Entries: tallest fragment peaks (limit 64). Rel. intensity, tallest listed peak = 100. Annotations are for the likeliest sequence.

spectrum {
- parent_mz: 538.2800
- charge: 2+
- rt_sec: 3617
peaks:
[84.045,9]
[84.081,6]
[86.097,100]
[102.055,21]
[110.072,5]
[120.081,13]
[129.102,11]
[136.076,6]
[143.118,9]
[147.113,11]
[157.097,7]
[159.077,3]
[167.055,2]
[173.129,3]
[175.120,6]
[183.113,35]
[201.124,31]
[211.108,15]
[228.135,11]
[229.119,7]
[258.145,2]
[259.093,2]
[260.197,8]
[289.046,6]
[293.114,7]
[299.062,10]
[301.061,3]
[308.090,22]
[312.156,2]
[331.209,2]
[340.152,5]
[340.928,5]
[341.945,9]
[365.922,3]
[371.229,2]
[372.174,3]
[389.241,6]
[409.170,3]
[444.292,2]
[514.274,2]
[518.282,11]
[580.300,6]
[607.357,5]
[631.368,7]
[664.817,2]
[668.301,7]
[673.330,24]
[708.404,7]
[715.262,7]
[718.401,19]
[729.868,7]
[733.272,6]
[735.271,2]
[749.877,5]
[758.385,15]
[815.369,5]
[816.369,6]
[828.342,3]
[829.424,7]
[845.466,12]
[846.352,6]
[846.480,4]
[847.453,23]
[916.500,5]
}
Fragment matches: imm L/I = 86.10, a2 = 201.12, a1 = 102.06, y6 = 718.40, b2-H2O = 211.11, y1 = 147.11, y4 = 518.28, y1-H2O = 129.10, imm E-H2O = 84.05, y2 = 260.20, b2 = 229.12, y5 = 631.37, y3 = 389.24, b7 = 816.37, imm K-NH3 = 84.08, b3-H2O = 340.15, y3-H2O = 371.23, internal EE = 259.09
Peptide call: EVESLEELK
Probability: 99%
Modifications: none; Formula: C46H78N10O19; Mass error: +0.9 ppm; Intensity explained: 45%; Backbone bonds with an ion: 7 of 8

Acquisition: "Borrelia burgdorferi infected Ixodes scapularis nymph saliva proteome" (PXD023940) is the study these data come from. Sample details: organism: Ixodes scapularis; material: saliva. The proteins underwent trypsin digestion. MS/MS acquired on Q Exactive.